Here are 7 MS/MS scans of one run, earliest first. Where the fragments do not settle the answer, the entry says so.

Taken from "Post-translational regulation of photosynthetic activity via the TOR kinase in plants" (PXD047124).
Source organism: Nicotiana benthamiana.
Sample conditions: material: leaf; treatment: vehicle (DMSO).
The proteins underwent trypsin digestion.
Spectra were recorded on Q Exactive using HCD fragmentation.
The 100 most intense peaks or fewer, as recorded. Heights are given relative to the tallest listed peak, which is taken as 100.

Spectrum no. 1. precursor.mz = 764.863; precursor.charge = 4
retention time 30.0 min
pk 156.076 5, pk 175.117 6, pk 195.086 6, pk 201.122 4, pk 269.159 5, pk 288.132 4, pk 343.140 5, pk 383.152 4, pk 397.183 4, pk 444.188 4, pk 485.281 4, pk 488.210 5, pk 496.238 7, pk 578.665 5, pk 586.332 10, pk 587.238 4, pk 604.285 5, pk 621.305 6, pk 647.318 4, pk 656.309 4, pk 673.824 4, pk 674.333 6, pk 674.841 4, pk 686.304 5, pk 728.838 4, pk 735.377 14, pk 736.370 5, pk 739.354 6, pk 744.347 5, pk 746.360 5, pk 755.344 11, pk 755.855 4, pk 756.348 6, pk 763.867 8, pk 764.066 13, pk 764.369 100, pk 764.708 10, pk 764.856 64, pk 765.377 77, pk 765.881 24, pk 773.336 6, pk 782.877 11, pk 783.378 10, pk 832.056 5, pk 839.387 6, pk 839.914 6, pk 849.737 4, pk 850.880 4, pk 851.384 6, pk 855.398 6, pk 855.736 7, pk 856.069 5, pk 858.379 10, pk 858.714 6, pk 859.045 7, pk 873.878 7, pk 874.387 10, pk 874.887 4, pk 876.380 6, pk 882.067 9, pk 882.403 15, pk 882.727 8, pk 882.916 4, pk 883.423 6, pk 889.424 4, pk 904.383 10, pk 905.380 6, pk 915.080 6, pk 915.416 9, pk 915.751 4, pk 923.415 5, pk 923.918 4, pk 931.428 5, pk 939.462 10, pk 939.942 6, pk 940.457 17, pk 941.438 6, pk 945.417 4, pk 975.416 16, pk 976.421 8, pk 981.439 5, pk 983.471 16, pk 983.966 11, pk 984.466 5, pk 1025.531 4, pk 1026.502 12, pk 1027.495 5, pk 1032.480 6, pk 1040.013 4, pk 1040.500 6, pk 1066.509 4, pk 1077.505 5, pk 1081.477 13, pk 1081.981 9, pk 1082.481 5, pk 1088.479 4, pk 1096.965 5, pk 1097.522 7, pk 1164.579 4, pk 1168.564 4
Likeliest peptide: RDADEVSMALSNSISSEALHGDISQHQR selected as M+3
Probability: 75%
Could also be: RDADEVSMALSN[+0.9840]SISSEALHGDISQHQR selected as M+2 - 10%
Neutral mass: 3055.423 Da (M+3 peak)
Annotation for the leading candidate: 175.117 y1, 444.188 b8-NH3 2+, 488.210 b9 2+, 587.238 b5, 686.304 b6, 739.354 y13 2+, 755.344 b7-H2O, 756.348 b7-H2O isotope, 773.336 b7, 782.877 y14 2+, 783.378 y14 2+ isotope, 876.380 a8, 882.916 y16 2+, 883.423 y7, 904.383 b8, 905.380 b8 isotope, 923.415 y8-NH3, 931.428 y17-NH3 2+, 939.942 y17 2+, 940.457 y8, 975.416 b9, 976.421 b9 isotope, 983.471 y18 2+, 983.966 y18 2+ isotope, 984.466 y18 2+ 2nd isotope, 1040.013 y19 2+, 1066.509 y20-H2O 2+, 1077.505 y9, 1088.479 b10

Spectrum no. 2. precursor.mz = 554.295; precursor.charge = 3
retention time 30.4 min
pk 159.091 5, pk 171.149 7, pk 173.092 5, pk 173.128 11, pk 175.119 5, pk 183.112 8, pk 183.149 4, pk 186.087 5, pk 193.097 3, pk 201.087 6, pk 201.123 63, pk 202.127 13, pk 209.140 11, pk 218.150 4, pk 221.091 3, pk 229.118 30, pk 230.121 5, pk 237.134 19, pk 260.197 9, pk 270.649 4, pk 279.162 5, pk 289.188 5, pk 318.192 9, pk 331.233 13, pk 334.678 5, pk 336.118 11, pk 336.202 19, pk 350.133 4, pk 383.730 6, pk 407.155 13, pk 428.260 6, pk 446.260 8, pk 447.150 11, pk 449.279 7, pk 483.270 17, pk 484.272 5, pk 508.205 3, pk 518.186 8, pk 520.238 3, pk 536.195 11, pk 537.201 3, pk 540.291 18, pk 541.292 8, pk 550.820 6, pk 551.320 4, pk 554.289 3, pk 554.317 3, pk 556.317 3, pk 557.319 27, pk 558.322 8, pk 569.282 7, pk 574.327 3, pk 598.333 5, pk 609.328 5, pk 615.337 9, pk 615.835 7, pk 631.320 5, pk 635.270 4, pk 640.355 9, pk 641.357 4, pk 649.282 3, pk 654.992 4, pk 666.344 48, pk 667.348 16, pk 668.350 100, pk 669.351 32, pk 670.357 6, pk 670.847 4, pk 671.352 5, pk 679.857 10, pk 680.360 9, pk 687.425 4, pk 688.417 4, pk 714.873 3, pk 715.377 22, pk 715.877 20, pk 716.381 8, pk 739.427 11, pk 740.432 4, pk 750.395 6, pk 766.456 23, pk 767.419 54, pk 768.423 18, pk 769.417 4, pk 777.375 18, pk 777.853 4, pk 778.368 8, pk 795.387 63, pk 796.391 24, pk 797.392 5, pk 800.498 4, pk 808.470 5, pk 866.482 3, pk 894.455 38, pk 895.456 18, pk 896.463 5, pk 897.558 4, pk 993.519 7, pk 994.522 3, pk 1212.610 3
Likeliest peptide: HVVFGQVVEGYDAIK
Probability: 75%
Neutral mass: 1659.863 Da
Annotation: 186.087 internal GQ, 193.097 internal GY-CO, 201.123 internal VE-CO, 202.127 internal VE-CO isotope, 209.140 a2, 221.091 internal GY, 229.118 internal VE, 230.121 internal VE isotope, 237.134 b2, 260.197 y2, 270.649 b5 2+, 318.192 b3-H2O, 331.233 y3, 334.678 b6 2+, 336.118 internal GYD, 336.202 b3, 350.133 internal EGY, 407.155 internal GYDA, 446.260 y4, 483.270 b4, 484.272 b4 isotope, 540.291 b5, 541.292 b5 isotope, 609.328 y5, 640.355 a6, 641.357 a6 isotope, 666.344 y6, 667.348 y6 isotope, 668.350 b6, 669.351 b6 isotope, 670.357 b6 2nd isotope, 739.427 a7, 740.432 a7 isotope, 750.395 b7-NH3, 767.419 b7, 768.423 b7 isotope, 777.375 y7-H2O, 795.387 y7, 796.391 y7 isotope, 797.392 y7 2nd isotope, 866.482 b8, 894.455 y8, 895.456 y8 isotope, 896.463 y8 2nd isotope, 993.519 y9, 994.522 y9 isotope

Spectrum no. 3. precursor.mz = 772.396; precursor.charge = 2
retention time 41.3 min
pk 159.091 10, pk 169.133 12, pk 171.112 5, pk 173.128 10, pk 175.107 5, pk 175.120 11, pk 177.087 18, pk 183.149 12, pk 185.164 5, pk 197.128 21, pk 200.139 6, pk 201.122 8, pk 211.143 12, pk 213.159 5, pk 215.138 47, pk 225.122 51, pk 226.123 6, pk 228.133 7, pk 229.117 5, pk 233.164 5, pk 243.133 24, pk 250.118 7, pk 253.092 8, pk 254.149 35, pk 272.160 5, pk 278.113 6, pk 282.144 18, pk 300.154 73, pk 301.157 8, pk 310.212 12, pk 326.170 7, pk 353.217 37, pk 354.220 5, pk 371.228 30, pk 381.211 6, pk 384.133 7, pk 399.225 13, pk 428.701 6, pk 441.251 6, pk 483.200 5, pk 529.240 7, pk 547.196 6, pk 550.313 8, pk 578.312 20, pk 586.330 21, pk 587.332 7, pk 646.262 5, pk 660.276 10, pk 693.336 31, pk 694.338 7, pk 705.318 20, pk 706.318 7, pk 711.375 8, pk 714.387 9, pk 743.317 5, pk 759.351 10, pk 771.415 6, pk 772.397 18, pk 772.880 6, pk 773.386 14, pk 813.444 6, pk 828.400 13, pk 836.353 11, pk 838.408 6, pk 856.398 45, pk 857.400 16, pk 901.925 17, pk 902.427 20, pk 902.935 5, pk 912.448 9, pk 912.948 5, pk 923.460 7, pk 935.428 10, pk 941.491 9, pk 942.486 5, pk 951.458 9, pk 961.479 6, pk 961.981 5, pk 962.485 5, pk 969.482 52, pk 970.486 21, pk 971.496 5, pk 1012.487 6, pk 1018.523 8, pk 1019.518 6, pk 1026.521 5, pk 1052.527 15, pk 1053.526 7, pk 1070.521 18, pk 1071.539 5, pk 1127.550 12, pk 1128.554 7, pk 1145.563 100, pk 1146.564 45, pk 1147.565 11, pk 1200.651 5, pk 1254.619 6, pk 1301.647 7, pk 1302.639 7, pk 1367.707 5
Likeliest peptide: ELGVPIVMHDYLTG
Probability: 99%
Mods: none | Explained intensity: 51% | Neutral mass: 1542.777 Da | Residues the ladder does not order: E1-L2, P5-I6, H9-Y11, T13-G14
Annotation: 177.087 y2, 215.138 a2, 225.122 b2-H2O, 226.123 b2-H2O isotope, 243.133 b2, 254.149 internal GVP, 272.160 a3, 282.144 b3-H2O, 300.154 b3, 301.157 b3 isotope, 310.212 internal VPI, 371.228 a4, 381.211 b4-H2O, 384.133 internal MHD, 399.225 b4, 441.251 internal PIVM, 483.200 internal VMHD, 529.240 internal HDYL, 547.196 internal MHDY, 578.312 internal PIVMH, 693.336 internal PIVMHD, 694.338 internal PIVMHD isotope, 705.318 y6, 706.318 y6 isotope, 772.397 precursor 2+, 836.353 y7, 935.428 y8, 1127.550 y10-H2O, 1128.554 y10-H2O isotope, 1145.563 y10, 1146.564 y10 isotope, 1147.565 y10 2nd isotope, 1254.619 b11, 1301.647 y12, 1367.707 b12

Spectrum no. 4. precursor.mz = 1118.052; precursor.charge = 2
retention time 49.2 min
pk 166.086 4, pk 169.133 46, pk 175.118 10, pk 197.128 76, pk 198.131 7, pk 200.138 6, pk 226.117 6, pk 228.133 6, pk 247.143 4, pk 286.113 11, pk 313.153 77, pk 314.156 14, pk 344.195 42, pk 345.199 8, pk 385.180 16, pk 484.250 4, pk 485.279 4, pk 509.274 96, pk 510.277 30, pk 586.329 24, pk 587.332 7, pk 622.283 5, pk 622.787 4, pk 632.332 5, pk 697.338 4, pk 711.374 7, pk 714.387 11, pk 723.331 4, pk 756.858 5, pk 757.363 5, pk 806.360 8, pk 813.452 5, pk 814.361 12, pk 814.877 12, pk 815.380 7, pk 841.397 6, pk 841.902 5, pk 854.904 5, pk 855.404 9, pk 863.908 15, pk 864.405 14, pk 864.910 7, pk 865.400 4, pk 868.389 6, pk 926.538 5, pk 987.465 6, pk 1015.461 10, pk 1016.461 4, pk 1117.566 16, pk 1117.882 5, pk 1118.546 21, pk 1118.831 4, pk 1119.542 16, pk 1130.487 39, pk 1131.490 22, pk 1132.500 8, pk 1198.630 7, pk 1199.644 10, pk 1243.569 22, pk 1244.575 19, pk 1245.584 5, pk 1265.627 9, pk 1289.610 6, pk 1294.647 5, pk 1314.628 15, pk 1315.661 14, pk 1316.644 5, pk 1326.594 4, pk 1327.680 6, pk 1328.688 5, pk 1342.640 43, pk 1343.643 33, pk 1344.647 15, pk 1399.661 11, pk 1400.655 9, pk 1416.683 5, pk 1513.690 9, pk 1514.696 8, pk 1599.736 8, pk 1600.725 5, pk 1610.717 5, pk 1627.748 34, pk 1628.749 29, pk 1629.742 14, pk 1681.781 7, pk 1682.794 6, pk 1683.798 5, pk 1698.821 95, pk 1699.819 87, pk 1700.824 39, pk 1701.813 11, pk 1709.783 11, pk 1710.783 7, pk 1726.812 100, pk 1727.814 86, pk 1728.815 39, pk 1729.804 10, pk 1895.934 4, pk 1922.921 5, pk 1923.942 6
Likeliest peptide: FYTREGNFDLVGNNVPVFF
Probability: 99%
Mods: none | Explained intensity: 78% | Neutral mass: 2234.089 Da | Residues the ladder does not order: F1-N7, P16-V17
Annotation: 166.086 y1, 169.133 internal VP-CO, 197.128 internal VP, 198.131 internal VP isotope, 247.143 internal VF, 286.113 internal GNN, 313.153 y2, 314.156 y2 isotope, 344.195 internal PVF, 345.199 internal PVF isotope, 385.180 internal VGNN, 509.274 y4, 510.277 y4 isotope, 622.283 b10 2+, 622.787 b10 2+ isotope, 854.904 b15-H2O 2+, 855.404 b15-NH3 2+, 863.908 b15 2+, 864.405 b15 2+ isotope, 864.910 b15 2+ 2nd isotope, 868.389 b7, 987.465 a8, 1015.461 b8, 1016.461 b8 isotope, 1130.487 b9, 1131.490 b9 isotope, 1132.500 b9 2nd isotope, 1243.569 b10, 1244.575 b10 isotope, 1245.584 b10 2nd isotope, 1342.640 b11, 1343.643 b11 isotope, 1344.647 b11 2nd isotope, 1399.661 b12, 1400.655 b12 isotope, 1513.690 b13, 1514.696 b13 isotope, 1610.717 b14-NH3, 1627.748 b14, 1628.749 b14 isotope, 1629.742 b14 2nd isotope, 1698.821 a15, 1699.819 a15 isotope, 1700.824 a15 2nd isotope, 1709.783 b15-NH3, 1710.783 b15-NH3 isotope, 1726.812 b15, 1727.814 b15 isotope, 1728.815 b15 2nd isotope, 1729.804 b15 3rd isotope, 1922.921 b17

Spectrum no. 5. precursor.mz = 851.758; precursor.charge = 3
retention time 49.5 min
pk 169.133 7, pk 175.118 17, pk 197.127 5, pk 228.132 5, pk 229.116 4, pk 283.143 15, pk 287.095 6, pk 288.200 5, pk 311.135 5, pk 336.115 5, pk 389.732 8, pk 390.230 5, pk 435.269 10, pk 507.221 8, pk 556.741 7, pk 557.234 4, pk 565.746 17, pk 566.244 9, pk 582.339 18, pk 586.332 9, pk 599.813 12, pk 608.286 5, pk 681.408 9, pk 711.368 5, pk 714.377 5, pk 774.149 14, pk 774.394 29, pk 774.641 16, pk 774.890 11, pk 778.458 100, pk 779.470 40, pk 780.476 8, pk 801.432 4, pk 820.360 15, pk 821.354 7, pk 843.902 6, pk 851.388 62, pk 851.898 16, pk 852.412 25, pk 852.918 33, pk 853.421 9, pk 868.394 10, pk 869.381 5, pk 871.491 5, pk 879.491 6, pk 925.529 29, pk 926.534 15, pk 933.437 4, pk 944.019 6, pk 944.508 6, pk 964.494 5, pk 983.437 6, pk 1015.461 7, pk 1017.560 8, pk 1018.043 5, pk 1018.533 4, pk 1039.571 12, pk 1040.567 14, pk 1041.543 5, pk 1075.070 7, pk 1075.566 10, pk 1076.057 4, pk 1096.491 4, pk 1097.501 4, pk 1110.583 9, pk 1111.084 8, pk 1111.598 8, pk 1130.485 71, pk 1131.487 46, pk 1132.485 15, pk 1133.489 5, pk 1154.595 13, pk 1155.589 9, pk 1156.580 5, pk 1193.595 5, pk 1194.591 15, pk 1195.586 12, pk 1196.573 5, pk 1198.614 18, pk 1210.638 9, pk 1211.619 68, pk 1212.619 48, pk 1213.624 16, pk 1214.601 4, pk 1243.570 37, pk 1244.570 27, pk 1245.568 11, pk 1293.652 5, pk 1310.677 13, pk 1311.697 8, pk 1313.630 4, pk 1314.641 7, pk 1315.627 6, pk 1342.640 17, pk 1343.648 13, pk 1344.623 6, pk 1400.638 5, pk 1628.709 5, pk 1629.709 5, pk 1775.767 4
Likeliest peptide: FYTREGNFDLVGN[+0.9840]NFPVFFIR
Probability: 70%
Could also be: FYTREGNFDLVGNN[+0.9840]FPVFFIR - 25%
Neutral mass: 2552.252 Da
Annotation for the leading candidate: 169.133 internal PV-CO, 175.118 y1, 197.127 internal PV, 229.116 internal DL, 283.143 a2, 287.095 internal GN[+0.9840]N, 288.200 y2, 311.135 b2, 389.732 y6 2+, 435.269 y3, 556.741 b9-H2O 2+, 557.234 b9-NH3 2+, 565.746 b9 2+, 566.244 b9 2+ isotope, 582.339 y4, 681.408 y5, 778.458 y6, 868.394 b7, 925.529 y7, 926.534 y7 isotope, 1015.461 b8, 1039.571 y8, 1040.567 y8 isotope, 1130.485 b9, 1131.487 b9 isotope, 1132.485 b9 2nd isotope, 1133.489 b9 3rd isotope, 1154.595 y9, 1155.589 y9 isotope, 1194.591 y10-NH3, 1195.586 y10-NH3 isotope, 1211.619 y10, 1212.619 y10 isotope, 1213.624 y10 2nd isotope, 1243.570 b10, 1244.570 b10 isotope, 1245.568 b10 2nd isotope, 1293.652 y11-NH3, 1310.677 y11, 1314.641 a11, 1342.640 b11, 1343.648 b11 isotope, 1628.709 b14, 1629.709 b14 isotope, 1775.767 b15

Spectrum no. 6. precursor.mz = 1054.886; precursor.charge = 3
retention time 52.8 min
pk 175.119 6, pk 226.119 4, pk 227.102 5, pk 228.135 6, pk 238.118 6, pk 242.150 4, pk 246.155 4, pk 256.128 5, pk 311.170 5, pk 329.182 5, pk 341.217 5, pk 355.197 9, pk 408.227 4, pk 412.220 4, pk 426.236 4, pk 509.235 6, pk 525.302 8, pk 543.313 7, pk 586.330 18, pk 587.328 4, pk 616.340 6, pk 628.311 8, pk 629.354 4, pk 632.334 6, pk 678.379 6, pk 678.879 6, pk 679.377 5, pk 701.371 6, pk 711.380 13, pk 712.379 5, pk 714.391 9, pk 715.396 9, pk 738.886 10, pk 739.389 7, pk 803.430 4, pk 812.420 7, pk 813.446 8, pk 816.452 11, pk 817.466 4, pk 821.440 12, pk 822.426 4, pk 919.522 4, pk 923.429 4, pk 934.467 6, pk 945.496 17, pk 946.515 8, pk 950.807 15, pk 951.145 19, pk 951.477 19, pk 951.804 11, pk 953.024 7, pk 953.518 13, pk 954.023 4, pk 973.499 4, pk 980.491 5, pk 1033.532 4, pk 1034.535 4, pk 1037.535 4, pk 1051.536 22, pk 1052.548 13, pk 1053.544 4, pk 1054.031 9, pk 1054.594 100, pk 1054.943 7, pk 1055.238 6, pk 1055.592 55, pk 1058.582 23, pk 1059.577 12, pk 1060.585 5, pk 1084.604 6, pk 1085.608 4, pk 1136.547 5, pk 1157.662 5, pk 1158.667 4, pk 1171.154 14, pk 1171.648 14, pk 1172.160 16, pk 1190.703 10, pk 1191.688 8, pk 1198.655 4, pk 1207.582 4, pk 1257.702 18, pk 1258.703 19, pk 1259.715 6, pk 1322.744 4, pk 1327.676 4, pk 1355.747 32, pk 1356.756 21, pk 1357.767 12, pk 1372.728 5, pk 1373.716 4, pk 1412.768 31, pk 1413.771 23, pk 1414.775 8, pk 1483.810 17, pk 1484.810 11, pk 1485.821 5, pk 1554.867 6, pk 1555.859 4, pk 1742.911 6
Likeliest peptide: IAGSITPGDPAAPASLGMAAGPTVLETVQELAR selected as M+1
Probability: 99%
Mods: none | Explained intensity: 44% | Neutral mass: 3161.636 Da (M+1 peak) | Residues the ladder does not order: I1-G3, I5-T6, P7-D9, P10-A11, P13-L16, G17-M18, T27-V28, Q29-L31
Annotation: 175.119 y1, 226.119 internal AGP, 228.135 internal VQ, 238.118 internal TPG-H2O, 242.150 b3, 246.155 y2, 256.128 internal TPG, 311.170 b4-H2O, 329.182 b4, 355.197 internal GPTV, 408.227 internal PAAPA, 426.236 internal PASLG, 509.235 internal PGDPAA, 525.302 b6-H2O, 543.313 b6, 616.340 y5, 678.379 y12 2+, 678.879 y12 2+ isotope, 679.377 y12 2+ 2nd isotope, 812.420 b9, 816.452 y7, 945.496 y8, 980.491 b11, 1033.532 b12-H2O, 1034.535 b12-H2O isotope, 1051.536 b12, 1052.548 b12 isotope, 1053.544 b12 2nd isotope, 1058.582 y9, 1059.577 y9 isotope, 1060.585 y9 2nd isotope, 1157.662 y10, 1158.667 y10 isotope, 1258.703 y11, 1259.715 y11 isotope, 1355.747 y12, 1356.756 y12 isotope, 1357.767 y12 2nd isotope, 1412.768 y13, 1413.771 y13 isotope, 1414.775 y13 2nd isotope, 1483.810 y14, 1484.810 y14 isotope, 1485.821 y14 2nd isotope, 1554.867 y15, 1555.859 y15 isotope, 1742.911 y17

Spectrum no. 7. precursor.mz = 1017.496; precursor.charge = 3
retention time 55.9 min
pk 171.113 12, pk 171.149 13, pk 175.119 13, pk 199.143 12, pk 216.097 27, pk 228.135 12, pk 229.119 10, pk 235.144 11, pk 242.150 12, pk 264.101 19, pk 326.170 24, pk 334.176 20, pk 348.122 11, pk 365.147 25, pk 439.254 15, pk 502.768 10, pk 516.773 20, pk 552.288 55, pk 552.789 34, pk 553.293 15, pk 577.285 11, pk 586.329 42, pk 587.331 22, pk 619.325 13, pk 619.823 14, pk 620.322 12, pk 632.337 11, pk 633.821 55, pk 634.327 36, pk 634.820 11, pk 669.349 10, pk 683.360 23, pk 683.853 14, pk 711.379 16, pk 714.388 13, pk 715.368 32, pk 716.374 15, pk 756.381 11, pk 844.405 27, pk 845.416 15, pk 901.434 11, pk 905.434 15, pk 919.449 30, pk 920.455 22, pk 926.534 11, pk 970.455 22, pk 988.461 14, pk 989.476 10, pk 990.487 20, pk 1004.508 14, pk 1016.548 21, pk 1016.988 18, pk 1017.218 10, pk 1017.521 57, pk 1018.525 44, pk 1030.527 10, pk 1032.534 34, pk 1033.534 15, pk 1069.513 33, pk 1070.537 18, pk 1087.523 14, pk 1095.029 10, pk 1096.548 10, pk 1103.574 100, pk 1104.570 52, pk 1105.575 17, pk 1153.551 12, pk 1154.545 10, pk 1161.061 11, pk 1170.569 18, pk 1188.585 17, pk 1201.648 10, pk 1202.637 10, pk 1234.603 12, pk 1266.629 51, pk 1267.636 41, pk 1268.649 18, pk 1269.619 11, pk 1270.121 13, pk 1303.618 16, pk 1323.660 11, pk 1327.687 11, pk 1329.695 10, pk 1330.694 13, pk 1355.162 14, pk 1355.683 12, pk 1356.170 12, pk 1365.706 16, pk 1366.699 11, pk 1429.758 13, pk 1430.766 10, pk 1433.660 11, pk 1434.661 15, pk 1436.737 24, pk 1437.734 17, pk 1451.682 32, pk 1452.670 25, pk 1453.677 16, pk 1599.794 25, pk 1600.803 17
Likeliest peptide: VVGEKDQYIAYVAYPLDLFEEGSVTNM
Probability: 99%
Mods: none | Explained intensity: 51% | Neutral mass: 3049.466 Da | Residues the ladder does not order: G3-Q7, P15-V24, N26-M27
Annotation: 171.149 a2, 199.143 b2, 264.101 y2, 326.170 internal PLD, 334.176 internal AYV, 348.122 y3-NH3, 365.147 y3, 439.254 internal PLDL, 516.773 b9 2+, 552.288 b10 2+, 552.789 b10 2+ isotope, 553.293 b10 2+ 2nd isotope, 633.821 b11 2+, 634.327 b11 2+ isotope, 683.360 b12 2+, 715.368 internal PLDLFE, 716.374 internal PLDLFE isotope, 756.381 b7, 901.434 b8-H2O, 919.449 b8, 920.455 b8 isotope, 1032.534 b9, 1033.534 b9 isotope, 1103.574 b10, 1104.570 b10 isotope, 1105.575 b10 2nd isotope, 1266.629 b11, 1267.636 b11 isotope, 1268.649 b11 2nd isotope, 1365.706 b12, 1366.699 b12 isotope, 1433.660 y13-H2O, 1434.661 y13-NH3, 1436.737 b13, 1437.734 b13 isotope, 1451.682 y13, 1599.794 b14, 1600.803 b14 isotope